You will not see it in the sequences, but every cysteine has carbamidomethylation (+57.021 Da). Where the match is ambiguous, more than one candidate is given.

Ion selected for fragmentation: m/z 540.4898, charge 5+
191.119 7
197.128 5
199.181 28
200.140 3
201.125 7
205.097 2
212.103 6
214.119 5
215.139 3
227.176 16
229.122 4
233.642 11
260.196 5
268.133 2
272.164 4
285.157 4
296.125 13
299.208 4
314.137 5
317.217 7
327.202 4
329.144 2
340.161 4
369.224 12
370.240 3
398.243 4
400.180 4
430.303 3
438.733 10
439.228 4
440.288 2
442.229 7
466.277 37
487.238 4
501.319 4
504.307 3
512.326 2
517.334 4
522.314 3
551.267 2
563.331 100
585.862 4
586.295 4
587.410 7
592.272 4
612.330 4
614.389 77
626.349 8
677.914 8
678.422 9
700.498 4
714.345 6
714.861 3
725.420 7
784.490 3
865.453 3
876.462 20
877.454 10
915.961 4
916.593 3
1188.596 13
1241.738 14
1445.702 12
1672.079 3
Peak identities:
m/z 369.224: y(3)
m/z 466.277: y(4)
m/z 233.642: y(4)²⁺
m/z 563.331: y(5)
m/z 876.462: y(8)
m/z 438.733: y(8)²⁺
m/z 398.243: b(5)
m/z 626.349: b(7)
m/z 725.420: b(8)
m/z 214.119: internal GGV
m/z 285.157: internal IGN
m/z 296.125: internal PSE-H2O
m/z 314.137: internal PSE
m/z 327.202: internal IGGV
m/z 340.161: internal PNQ
m/z 400.180: internal GNID
m/z 586.295: internal PNQFV
Possible identities:
1. AIGGVIDVIGNIDPNQFVPSEPPPPR (90%)
PTMs: none
Chemical formula: C122H192N32O37
Monoisotopic mass: 2697.4126 Da
Precursor error: +0.0 ppm
Backbone bonds with an ion: 7 of 25
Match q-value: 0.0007
Source protein: Calpain small subunit 1a (capns1a, Q1LYC9)
Taxon: Danio rerio
Observed mass: 2697.413 Da

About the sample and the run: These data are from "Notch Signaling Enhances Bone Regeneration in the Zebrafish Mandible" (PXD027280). The sample originates from Danio rerio. Experimental condition: material: regenerating mandible tissue. Proteins were cut into peptides with trypsin. Acquisition instrument: Q Exactive HF. Multiply charged fragments may be listed at their singly charged m/z, since the data were charge-deconvoluted.